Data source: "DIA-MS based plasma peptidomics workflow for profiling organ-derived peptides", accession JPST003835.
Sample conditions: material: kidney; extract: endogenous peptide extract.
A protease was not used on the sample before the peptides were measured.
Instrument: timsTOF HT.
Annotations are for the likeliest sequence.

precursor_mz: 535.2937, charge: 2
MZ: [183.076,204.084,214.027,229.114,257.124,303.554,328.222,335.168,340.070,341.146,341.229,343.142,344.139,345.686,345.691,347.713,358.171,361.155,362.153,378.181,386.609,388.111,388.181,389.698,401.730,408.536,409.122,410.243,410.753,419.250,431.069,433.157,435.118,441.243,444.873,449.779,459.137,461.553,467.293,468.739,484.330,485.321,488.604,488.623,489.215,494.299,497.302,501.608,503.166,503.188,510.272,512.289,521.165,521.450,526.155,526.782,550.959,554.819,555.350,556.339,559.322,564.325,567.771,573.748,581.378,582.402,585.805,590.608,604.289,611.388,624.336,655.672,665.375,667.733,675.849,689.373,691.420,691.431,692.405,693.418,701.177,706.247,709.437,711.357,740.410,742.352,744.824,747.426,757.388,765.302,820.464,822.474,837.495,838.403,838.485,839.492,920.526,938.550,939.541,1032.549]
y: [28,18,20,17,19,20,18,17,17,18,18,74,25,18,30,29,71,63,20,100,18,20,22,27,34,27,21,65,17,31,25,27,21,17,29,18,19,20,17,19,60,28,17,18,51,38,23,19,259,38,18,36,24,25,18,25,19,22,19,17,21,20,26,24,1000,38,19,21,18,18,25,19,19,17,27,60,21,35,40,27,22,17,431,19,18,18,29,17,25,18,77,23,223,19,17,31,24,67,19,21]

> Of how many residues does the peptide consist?
It has 9 residues.

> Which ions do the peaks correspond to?
y3 +PVL (328.222), y4 +R (484.330), y5 +P (581.378), y6 +Q (709.437), y7 +Q (837.495), y7^2+ (419.250), y8 +T (938.550), b3 +MTQ (361.155), b4 +Q (489.215), b6 +PR (742.352), y4-NH3 (467.293), y6-NH3 (692.405), y7-NH3 (820.464), y8-H2O (920.526), b3-H2O (343.142), precursor-NH3^2+ (526.782), QQ internal (257.124), TQQ internal (358.171)

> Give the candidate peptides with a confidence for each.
{"MTQQPRPVL": "almost certain, 99%"}

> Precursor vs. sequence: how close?
The calculated m/z is 535.2948, so the error is -2.0 ppm.

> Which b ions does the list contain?
b3, b4 and b6.